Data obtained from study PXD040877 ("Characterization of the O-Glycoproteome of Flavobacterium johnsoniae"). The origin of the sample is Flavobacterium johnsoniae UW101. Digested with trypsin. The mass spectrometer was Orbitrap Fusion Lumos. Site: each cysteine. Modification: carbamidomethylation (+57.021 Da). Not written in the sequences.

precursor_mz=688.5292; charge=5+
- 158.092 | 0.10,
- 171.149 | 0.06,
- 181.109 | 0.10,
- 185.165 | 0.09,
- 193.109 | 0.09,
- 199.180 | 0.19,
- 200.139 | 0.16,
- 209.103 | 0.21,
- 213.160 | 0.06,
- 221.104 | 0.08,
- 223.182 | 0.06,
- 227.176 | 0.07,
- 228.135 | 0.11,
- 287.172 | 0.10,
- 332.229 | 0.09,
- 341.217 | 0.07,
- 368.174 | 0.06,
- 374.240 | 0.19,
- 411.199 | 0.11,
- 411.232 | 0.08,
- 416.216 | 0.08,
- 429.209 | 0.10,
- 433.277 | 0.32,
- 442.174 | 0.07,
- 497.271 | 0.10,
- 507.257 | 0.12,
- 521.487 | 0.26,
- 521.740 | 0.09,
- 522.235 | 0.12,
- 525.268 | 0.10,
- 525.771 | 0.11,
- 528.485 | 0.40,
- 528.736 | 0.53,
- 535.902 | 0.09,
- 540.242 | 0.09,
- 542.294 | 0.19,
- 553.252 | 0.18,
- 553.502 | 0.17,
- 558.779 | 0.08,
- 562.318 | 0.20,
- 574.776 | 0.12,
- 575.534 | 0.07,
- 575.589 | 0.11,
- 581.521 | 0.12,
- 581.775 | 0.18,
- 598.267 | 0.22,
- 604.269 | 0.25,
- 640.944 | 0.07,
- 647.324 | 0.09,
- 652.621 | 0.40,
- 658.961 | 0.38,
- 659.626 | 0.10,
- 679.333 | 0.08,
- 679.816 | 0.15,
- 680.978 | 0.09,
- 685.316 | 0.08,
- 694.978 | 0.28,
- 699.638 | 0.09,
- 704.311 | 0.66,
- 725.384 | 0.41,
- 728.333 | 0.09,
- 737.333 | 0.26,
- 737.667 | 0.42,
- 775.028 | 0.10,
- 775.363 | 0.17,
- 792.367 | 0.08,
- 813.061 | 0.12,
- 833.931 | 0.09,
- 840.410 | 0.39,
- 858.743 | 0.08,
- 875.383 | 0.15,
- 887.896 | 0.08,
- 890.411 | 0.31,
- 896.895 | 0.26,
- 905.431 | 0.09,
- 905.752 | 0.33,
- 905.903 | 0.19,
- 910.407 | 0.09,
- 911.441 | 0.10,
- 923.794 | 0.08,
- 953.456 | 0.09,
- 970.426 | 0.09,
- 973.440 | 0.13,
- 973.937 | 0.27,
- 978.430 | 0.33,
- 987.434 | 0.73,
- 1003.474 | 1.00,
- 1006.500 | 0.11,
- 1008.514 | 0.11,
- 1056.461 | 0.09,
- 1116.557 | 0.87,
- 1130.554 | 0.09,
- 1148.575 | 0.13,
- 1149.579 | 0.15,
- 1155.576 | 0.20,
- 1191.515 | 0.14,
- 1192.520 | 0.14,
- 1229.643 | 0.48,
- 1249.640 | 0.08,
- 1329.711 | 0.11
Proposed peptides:
#1 HAETTMANHFRPDNTSYHVIIYDYETGKK (prob. 90%)
Mods: none
Precursor mass error: -0.1 ppm
Matched intensity: 43%
From protein: Candidate d-4,5 unsaturated beta-glycuronidase Glycoside hydrolase family 88 (Fjoh_2406, A5FH92)
Precursor neutral mass: 3437.610 Da
Order taken from the database: H1-A2, E3-T5, M6-S16, G27-K29
Peaks accounted for: y3 332.229; y4 433.277; y5 562.318; y6 725.384; y7 840.410; y8 1003.474; y9 1116.557; y9++ 558.779; y10 1229.643; b2 209.103; b5 540.242; b16++ 905.903; b16+++ 604.269; b17++ 987.434; b18+++ 704.311; b19+++ 737.333; b20+++ 775.028; b5-H2O 522.235; b16-H2O++ 896.895; b17-H2O++ 978.430; a2 181.109; internal TGK 287.172; internal ETGK 416.216; b19+++ 13C 737.667; b20+++ 13C 775.363